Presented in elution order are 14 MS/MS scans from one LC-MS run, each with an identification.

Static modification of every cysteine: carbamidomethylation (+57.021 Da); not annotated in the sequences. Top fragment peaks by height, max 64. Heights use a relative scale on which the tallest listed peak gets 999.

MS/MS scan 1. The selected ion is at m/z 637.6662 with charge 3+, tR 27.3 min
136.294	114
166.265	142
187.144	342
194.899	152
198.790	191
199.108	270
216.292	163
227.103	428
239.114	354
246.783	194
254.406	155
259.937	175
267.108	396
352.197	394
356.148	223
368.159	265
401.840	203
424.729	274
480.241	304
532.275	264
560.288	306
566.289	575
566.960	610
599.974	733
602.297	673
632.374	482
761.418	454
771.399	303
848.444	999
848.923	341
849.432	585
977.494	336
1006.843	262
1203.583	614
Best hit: ITHEKVPEESEELRSK - 90%
Peak identities:
187.144  a2
199.108  int(PE-CO)
227.103  int(PE)
239.114  int(TH)
267.108  int(HE)
352.197  b3
356.148  int(PEE)
368.159  int(THE)
424.729  y7^2
480.241  y8-H2O^2
532.275  b9^2
566.289  y14^3
599.974  y15^3
602.297  y10^2
632.374  y5
761.418  y6
771.399  y13-H2O^2
848.444  y7
848.923  y14^2
849.432  y14^2 iso1
977.494  y8
1203.583  y10

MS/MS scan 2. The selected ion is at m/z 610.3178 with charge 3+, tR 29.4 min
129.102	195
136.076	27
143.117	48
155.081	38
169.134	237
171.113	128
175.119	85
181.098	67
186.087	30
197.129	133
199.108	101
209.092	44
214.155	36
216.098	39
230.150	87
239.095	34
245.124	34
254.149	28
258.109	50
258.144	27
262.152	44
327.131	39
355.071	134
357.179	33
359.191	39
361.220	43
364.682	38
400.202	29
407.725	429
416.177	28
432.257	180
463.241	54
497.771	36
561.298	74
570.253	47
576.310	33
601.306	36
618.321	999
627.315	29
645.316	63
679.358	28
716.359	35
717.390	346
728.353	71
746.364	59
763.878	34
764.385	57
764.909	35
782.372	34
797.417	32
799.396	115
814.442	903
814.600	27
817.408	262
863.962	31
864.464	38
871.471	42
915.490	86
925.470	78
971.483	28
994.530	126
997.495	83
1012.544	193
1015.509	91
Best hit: TKESQATAPTPVGEAVSR - 99%
Peak identities:
143.117  int(AV-CO)
169.134  int(PV-CO)
171.113  int(AV)
175.119  y1
181.098  int(PT-H2O)
197.129  int(PV)
199.108  int(PT)
216.098  int(SQ)
230.150  b2
245.124  y2-NH3
254.149  int(PVG)
258.109  int(GEA)
258.144  int(KE)
262.152  y2
357.179  int(VGEA)
359.191  b3
361.220  y3
364.682  b7-H2O^2
400.202  b8-H2O^2
407.725  y8^2
416.177  int(ESQA)
432.257  y4
497.771  y10-H2O^2
561.298  y5
618.321  y6
627.315  b6-H2O
645.316  b6
717.390  y7
728.353  b7-H2O
746.364  b7
797.417  y8-NH3
799.396  b8-H2O
814.442  y8
817.408  b8
915.490  y9
994.530  y10-H2O
997.495  b10-H2O
1012.544  y10
1015.509  b10

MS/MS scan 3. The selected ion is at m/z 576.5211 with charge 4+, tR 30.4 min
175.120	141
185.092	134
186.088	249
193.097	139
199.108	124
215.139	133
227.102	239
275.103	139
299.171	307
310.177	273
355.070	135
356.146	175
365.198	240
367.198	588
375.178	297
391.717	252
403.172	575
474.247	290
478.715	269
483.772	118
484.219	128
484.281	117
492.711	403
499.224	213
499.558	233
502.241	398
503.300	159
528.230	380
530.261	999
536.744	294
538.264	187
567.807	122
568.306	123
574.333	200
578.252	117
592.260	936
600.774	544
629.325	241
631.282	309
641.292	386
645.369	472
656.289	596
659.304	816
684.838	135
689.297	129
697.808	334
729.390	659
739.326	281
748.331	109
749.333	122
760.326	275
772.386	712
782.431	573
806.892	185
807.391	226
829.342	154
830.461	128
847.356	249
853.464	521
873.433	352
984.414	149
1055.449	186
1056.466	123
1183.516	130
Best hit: EPGHVEESHAQQTTLEYGYK - 90%
Peak identities:
199.108  a2
215.139  int(TL)
227.102  b2
310.177  y2
367.198  y3
403.172  b4-H2O
492.711  b9-H2O^2
502.241  b5-H2O
528.230  b10-H2O^2
530.261  y4
592.260  b11-H2O^2
631.282  b6-H2O
641.292  y5-H2O
656.289  b12-H2O^2
659.304  y5
760.326  b7-H2O
772.386  y6
847.356  b8-H2O
873.433  y7
984.414  b9-H2O
1055.449  b10-H2O
1183.516  b11-H2O
Apparently also in the isolation window: NALAHALQSAR (2+), giving y1 175.120, b2 186.088, b3 299.171, y5 574.333, y6 645.369, y7 782.431, y8 853.464

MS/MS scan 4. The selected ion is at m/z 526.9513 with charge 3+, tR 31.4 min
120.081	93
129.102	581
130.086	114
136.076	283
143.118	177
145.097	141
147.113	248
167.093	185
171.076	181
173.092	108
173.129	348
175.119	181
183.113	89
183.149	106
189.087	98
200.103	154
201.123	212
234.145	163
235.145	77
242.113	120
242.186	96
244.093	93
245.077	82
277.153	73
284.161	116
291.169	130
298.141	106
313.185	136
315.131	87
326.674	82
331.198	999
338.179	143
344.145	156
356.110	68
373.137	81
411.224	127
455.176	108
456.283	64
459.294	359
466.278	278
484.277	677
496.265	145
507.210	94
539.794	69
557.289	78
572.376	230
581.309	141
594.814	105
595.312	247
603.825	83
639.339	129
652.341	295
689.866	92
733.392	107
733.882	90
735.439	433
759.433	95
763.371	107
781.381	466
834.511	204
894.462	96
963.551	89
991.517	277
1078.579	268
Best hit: ISTAQDEVYLKPSK - 99%
Peak identities:
129.102  y1-H2O
130.086  y1-NH3
136.076  imm. Y
145.097  int(TA-CO)
147.113  y1
171.076  int(ST-H2O)
173.092  int(TA)
173.129  a2
183.113  b2-H2O
189.087  int(ST)
200.103  int(AQ)
201.123  b2
234.145  y2
242.186  int(LK)
244.093  int(QD)
245.077  int(DE)
277.153  int(YL)
284.161  b3-H2O
313.185  y3-H2O
315.131  int(AQD)
331.198  y3
344.145  int(DEV)
373.137  int(QDE)
459.294  y4
507.210  int(DEVY)
539.794  y9^2
572.376  y5
594.814  y10-H2O^2
595.312  y10-NH3^2
603.825  y10^2
639.339  y11^2
689.866  y12^2
735.439  y6
834.511  y7
963.551  y8
1078.579  y9

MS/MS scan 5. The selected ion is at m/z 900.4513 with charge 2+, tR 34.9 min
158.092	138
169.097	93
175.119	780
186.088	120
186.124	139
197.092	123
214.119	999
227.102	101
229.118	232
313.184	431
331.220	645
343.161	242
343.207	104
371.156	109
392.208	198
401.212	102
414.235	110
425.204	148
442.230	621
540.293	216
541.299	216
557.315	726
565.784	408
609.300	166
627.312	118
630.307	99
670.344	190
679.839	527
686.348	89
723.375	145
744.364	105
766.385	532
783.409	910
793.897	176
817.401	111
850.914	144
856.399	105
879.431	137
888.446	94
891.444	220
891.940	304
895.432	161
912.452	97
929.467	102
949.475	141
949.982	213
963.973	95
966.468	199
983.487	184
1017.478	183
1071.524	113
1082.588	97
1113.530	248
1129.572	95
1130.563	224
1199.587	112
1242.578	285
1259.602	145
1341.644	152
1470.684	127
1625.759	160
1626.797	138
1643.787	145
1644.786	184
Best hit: VNVEVEFAEPEPERR - 99%
Peak identities:
158.092  y1-NH3
175.119  y1
186.124  a2
197.092  b2-NH3
214.119  b2
227.102  int(EP)
229.118  int(VE)
313.184  b3
331.220  y2
343.161  int(NVE)
414.235  a4
425.204  b4-NH3
442.230  b4
540.293  y4-NH3
541.299  b5
557.315  y4
565.784  y9^2
609.300  int(PEPER)
630.307  y10^2
670.344  b6
679.839  y11^2
686.348  y5
744.364  y12^2
766.385  y6-NH3
783.409  y6
793.897  y13^2
817.401  b7
850.914  y14^2
888.446  b8
891.444  p-H2O^2
891.940  p-NH3^2
895.432  y7-NH3
912.452  y7
966.468  y8-NH3
983.487  y8
1017.478  b9
1113.530  y9-NH3
1130.563  y9
1242.578  y10-NH3
1259.602  y10
1341.644  y11-NH3
1470.684  y12-NH3
1625.759  b14

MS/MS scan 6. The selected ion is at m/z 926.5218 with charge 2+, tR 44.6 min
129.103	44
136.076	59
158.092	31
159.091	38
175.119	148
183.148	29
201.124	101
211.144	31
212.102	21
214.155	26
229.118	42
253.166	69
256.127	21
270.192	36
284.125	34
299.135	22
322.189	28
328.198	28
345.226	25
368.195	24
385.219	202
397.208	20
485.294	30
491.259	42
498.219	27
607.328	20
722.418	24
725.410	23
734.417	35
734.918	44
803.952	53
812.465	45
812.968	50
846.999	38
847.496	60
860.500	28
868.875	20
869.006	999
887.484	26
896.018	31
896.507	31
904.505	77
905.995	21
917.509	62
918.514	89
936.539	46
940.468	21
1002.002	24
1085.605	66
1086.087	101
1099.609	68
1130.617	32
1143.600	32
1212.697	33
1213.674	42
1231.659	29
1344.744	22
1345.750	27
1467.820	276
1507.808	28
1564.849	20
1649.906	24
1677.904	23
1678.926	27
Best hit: DLRPGTLYTLTLYGLR - 99%
Peak identities:
136.076  imm. Y
158.092  y1-NH3
175.119  y1
201.124  a2
229.118  b2
256.127  int(PGT)
270.192  y2-H2O
328.198  y3-NH3
345.226  y3
368.195  b3-NH3
385.219  b3
491.259  y4-NH3
607.328  b11-H2O^2
722.418  y6
725.410  y13-H2O^2
734.417  y13^2
734.918  y13^2 iso1
803.952  y14-NH3^2
812.465  y14^2
812.968  y14^2 iso1
860.500  y15-NH3^2
869.006  y15^2
917.509  p-H2O^2
936.539  y8
1099.609  y9
1130.617  b10
1212.697  y10
1213.674  b11-H2O
1231.659  b11
1344.744  b12
1345.750  b12 iso1
1467.820  y13
1507.808  b13
1564.849  b14
1677.904  b15

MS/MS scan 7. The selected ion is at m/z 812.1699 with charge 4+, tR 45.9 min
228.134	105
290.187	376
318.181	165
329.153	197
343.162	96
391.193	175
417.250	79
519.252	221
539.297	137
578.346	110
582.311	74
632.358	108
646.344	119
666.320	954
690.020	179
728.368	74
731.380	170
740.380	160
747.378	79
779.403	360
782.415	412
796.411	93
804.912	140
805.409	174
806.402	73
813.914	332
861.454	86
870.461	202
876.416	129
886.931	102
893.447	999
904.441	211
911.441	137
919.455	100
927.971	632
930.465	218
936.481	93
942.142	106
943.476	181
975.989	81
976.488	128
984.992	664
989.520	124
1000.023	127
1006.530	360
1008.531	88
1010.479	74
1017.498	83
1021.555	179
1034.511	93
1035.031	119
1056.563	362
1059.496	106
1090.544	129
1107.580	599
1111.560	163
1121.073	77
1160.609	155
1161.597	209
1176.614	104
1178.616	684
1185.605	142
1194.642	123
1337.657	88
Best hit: DGRPLKDGPNIQTSFLDNVATLNIFQTDR - 99%
Peak identities:
228.134  int(NI)
329.153  b3
343.162  int(LDN)
391.193  y3
519.252  y4
539.297  b5
582.311  b11^2
646.344  b12^2
666.320  y5
690.020  b19^3
731.380  b14-H2O^2
740.380  b14^2
747.378  b21^3
779.403  y6
782.415  b7
804.912  b15-H2O^2
805.409  b15-NH3^2
813.914  b15^2
861.454  b16-H2O^2
870.461  b16^2
876.416  y7-NH3
893.447  y7
919.455  b9-NH3
927.971  b17^2
936.481  b9
975.989  b18-H2O^2
976.488  b18-H2O^2 iso1
984.992  b18^2
1006.530  y8
1090.544  y9-NH3
1107.580  y9
1111.560  b21-H2O^2
1160.609  y10-H2O
1161.597  y10-NH3
1178.616  y10

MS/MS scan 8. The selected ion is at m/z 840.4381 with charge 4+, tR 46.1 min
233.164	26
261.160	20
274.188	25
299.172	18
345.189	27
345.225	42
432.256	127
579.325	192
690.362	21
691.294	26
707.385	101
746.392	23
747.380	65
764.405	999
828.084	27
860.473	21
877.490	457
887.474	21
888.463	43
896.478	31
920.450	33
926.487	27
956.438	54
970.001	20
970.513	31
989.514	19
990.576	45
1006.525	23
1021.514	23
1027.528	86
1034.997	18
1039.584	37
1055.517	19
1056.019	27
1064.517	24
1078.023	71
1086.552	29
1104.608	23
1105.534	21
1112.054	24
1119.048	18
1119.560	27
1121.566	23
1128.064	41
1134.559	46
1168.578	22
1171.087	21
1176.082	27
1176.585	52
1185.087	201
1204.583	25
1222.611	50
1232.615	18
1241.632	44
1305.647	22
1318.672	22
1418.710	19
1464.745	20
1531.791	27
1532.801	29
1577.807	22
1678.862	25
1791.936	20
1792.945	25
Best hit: TLSGTTEESKRDILFLFDGSGNLLGQFSAVR - 99%
Peak identities:
233.164  int(LF-CO)
261.160  int(LF)
274.188  y2
299.172  int(LGQ)
345.189  y6-H2O^2
345.225  y3
432.256  y4
579.325  y5
690.362  y6-NH3
707.385  y6
746.392  y7-H2O
747.380  y7-NH3
764.405  y7
828.084  b23^3
860.473  y8-NH3
877.490  y8
887.474  b16-H2O^2
896.478  b16^2
970.001  b17^2
990.576  y9
1027.528  b18^2
1086.552  y30^3
1104.608  y10
1119.048  b21-H2O^2
1119.560  b21-NH3^2
1128.064  b21^2
1176.082  b22-H2O^2
1176.585  b22-NH3^2
1185.087  b22^2
1232.615  b23-H2O^2
1241.632  b23^2
1418.710  b13
1531.791  b14
1532.801  b14 iso1
1678.862  b15
1791.936  b16
1792.945  b16 iso1

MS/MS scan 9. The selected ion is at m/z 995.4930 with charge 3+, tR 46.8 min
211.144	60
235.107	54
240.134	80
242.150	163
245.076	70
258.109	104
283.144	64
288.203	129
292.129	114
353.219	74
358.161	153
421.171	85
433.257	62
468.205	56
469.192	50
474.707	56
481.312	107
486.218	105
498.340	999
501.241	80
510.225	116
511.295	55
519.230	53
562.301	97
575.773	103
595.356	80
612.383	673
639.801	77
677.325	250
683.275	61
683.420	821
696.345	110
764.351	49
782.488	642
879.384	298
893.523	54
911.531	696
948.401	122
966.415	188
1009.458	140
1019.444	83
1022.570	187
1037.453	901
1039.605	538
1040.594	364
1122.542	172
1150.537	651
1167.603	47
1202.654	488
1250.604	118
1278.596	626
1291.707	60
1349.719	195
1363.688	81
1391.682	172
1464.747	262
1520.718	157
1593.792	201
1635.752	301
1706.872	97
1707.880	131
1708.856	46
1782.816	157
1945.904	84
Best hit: RIYEDSDSALQLEDFYQEVANPLLR - 99%
Peak identities:
211.144  int(PL)
242.150  int(LQ)
245.076  int(ED)
258.109  int(QE)
288.203  y2
292.129  int(YQ)
358.161  int(LED)
421.171  int(YQE)
433.257  b3
474.707  b8-H2O^2
481.312  y4-NH3
486.218  int(QLED)
498.340  y4
510.225  b9-H2O^2
511.295  y9-H2O^2
519.230  b9^2
562.301  b4
575.773  b10^2
595.356  y5-NH3
612.383  y5
639.801  b11^2
677.325  b5
683.420  y6
696.345  b12^2
764.351  b6
782.488  y7
879.384  b7
893.523  y8-H2O
911.531  y8
948.401  b8-H2O
966.415  b8
1009.458  a9
1019.444  b9-H2O
1022.570  y9-NH3
1037.453  b9
1122.542  a10
1150.537  b10
1202.654  y10
1250.604  a11
1278.596  b11
1349.719  y11
1363.688  a12
1391.682  b12
1464.747  y12
1520.718  b13
1593.792  y13
1635.752  b14
1706.872  y14
1707.880  y14 iso1
1782.816  b15

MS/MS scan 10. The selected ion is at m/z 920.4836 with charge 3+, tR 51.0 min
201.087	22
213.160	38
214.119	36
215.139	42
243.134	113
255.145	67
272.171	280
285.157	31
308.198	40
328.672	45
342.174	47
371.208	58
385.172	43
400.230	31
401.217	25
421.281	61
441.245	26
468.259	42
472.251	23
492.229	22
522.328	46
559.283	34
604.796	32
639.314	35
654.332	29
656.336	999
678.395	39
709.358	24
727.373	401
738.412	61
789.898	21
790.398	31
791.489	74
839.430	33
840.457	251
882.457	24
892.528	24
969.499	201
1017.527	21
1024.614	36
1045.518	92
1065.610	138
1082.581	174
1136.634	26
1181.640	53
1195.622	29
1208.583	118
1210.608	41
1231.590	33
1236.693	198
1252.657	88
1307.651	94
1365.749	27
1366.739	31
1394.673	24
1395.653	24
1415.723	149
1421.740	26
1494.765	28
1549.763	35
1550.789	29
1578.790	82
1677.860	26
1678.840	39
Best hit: LAWPPLLTTDSGYYVLELAPSAEPR - 99%
Peak identities:
201.087  int(AE)
213.160  int(VL)
215.139  int(LT)
243.134  int(LE)
255.145  y2-NH3
272.171  y2
308.198  int(PPL)
328.672  y6^2
371.208  b3
385.172  int(PSAE)
401.217  y3
421.281  int(PPLL)
468.259  b4
472.251  y4
522.328  int(PPLLT)
559.283  y5
639.314  y6-NH3
656.336  y6
678.395  b6
709.358  y7-H2O
727.373  y7
791.489  b7
840.457  y8
892.528  b8
969.499  y9
1082.581  y10
1181.640  y11
1195.622  b11
1252.657  b12
1415.723  b13
1550.789  a14
1578.790  b14
1677.860  b15

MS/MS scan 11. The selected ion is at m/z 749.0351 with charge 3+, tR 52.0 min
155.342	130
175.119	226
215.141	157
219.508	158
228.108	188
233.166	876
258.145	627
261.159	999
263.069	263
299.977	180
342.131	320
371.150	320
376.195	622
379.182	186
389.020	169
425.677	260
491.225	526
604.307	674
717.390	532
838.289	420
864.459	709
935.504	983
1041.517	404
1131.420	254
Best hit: IFLPEDAYM[+15.9949]DVAFLLDNSR - 90%
Peak identities:
175.119  y1
233.166  a2
261.159  b2
263.069  int(M[+15.9949]D)
342.131  int(PED)
376.195  y3
491.225  y4
604.307  y5
717.390  y6
864.459  y7
935.504  y8

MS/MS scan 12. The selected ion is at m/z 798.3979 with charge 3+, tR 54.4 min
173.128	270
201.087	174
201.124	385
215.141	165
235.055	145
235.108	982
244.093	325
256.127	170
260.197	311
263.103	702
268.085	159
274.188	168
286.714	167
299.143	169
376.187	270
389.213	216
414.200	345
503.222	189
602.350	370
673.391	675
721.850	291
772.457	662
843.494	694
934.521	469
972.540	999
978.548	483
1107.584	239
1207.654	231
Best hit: DFLTQDSADLDSIEAVANEVLK - 90%
Peak identities:
173.128  int(SI-CO)
201.087  int(EA)
201.124  int(SI)
215.141  int(LT)
235.108  a2
244.093  int(QD)
260.197  y2
263.103  b2
376.187  b3
414.200  int(VANE)
602.350  y5
673.391  y6
772.457  y7
843.494  y8
972.540  y9

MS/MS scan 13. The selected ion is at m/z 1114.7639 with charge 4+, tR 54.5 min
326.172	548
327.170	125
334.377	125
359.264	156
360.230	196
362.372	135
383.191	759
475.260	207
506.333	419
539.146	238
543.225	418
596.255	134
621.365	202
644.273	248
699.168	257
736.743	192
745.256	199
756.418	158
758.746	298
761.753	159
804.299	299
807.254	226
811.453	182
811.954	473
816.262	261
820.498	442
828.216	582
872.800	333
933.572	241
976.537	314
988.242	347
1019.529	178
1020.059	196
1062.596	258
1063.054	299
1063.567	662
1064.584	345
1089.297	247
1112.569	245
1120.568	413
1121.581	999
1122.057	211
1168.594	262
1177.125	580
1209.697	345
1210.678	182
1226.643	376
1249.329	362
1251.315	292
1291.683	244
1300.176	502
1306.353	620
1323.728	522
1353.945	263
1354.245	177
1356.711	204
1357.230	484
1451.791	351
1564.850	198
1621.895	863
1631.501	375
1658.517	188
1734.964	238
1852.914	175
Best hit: MCSCCECTCGPIDILFVLDSSESIGLQNFEIAKDFIVK - 99%
Peak identities:
326.172  int(PID)
359.264  y3
360.230  int(LFV)
383.191  int(GPID)
506.333  y4
539.146  b4
621.365  y5
699.168  b5
811.453  y14^2
820.498  y7
828.216  b6
933.572  y8
988.242  b7
1019.529  y18^2
1063.054  y19^2
1089.297  b8
1120.568  y20^2
1168.594  y21-NH3^2
1177.125  y21^2
1209.697  y10
1226.643  y22^2
1249.329  b9
1291.683  y23-NH3^2
1300.176  y23^2
1306.353  b10
1323.728  y11
1356.711  y24^2
1451.791  y12
1564.850  y13
1621.895  y14
1631.501  b13
1734.964  y15

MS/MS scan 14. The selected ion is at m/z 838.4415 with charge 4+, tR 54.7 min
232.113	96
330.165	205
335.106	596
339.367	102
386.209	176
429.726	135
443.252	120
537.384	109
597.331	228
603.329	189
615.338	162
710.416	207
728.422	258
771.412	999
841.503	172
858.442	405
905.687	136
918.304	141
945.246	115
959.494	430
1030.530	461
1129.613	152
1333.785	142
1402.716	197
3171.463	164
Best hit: TDIATLLIPAITTADAGFYLCVATSPAGTAQAR - 90%
Peak identities:
330.165  b3
386.209  y8^2
429.726  y9^2
597.331  b6-H2O
603.329  y6
615.338  b6
710.416  b7-H2O
728.422  b7
771.412  y8
841.503  b8
858.442  y9
959.494  y10
1030.530  y11
1402.716  y14

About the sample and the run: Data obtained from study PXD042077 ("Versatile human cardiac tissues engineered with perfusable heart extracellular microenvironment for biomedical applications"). Sampled organism(s): Sus scrofa domesticus. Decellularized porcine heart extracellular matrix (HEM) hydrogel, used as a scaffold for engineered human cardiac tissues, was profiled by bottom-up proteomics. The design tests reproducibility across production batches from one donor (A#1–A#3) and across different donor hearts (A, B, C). The sample: material: decellularized heart extracellular matrix hydrogel. Digest: trypsin. Run on Q Exactive HF, fragmented with HCD.